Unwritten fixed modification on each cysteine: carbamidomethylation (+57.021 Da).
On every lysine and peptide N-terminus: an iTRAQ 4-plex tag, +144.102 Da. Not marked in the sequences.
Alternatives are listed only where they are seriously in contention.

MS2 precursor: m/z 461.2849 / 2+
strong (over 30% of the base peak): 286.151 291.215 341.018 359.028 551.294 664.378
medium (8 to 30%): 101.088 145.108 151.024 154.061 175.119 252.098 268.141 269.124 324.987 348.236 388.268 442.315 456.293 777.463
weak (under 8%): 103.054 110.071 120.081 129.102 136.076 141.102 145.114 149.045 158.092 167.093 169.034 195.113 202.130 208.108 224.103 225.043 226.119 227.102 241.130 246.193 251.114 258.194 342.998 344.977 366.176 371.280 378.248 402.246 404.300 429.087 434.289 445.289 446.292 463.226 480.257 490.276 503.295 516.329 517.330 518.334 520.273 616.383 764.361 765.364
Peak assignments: 175.12 y1; 286.15 y2; 480.26 y4; 551.29 y5; 664.38 y6; 258.19 b1; 371.28 b2; 442.32 b3; 158.09 y1-NH3; 268.14 y2-H2O; 269.12 y2-NH3; 366.18 y3-NH3; 463.23 y4-NH3; 145.11 intact tag
Hits:
1) IIAPPE[-18.0106]R (fairly confident, 90%)
PTMs: dehydration on E6
Calculated monoisotopic mass: 920.5565 Da
Precursor mass error: -1.4 ppm
Matched intensity: 32%
Measured neutral mass: 920.555 Da
Order not fixed by the main ion series: none

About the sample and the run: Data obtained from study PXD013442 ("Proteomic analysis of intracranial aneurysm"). organism=Homo sapiens. Sample details: material: brain vessel tissue; groups in itraq mix: control and three intracranial aneurysm subgroups (pooled). Digestion protease: trypsin. Fragmentation was carried out by HCD, with LTQ Orbitrap as the instrument.